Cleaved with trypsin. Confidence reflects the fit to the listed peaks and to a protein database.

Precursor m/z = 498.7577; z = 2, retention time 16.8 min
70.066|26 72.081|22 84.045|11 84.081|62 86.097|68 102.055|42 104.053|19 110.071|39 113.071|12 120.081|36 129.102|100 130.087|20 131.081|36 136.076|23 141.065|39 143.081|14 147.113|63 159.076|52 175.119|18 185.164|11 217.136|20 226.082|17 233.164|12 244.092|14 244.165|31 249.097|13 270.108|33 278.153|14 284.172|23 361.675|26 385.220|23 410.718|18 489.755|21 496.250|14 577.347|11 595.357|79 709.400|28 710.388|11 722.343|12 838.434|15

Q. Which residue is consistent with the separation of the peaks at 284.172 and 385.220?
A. The observed gap, 101.048, agrees with the residue mass of threonine (T), 101.048.

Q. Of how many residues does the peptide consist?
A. 9 residues in total.

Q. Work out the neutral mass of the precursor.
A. By the relation M = (m/z − 1.00728) × 2, M is 995.501 Da.

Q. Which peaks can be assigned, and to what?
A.
mz,ion
147.113,y1 +K
284.172,y2 +H
385.220,y3 +T
595.357,y5 +PL
709.400,y6 +N
838.434,y7 +E
159.076,b2 +GT
129.102,y1-H2O
130.087,y1-NH3
577.347,y5-H2O
410.718,y7-H2O++
141.065,b2-H2O
270.108,b3-H2O
131.081,a2
489.755,precursor-H2O++
226.082,int. EN-H2O
244.092,int. EN
70.066,immonium P
84.045,immonium E-H2O
84.081,immonium K-NH3
86.097,immonium L/I
102.055,immonium E
110.071,immonium H

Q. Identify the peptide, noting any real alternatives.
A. GTENPLTHK (high, 99%)

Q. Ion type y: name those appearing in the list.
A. y1, y2, y3, y5, y6 and y7.

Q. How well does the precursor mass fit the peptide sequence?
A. Expected m/z 498.7591; deviation -2.8 ppm.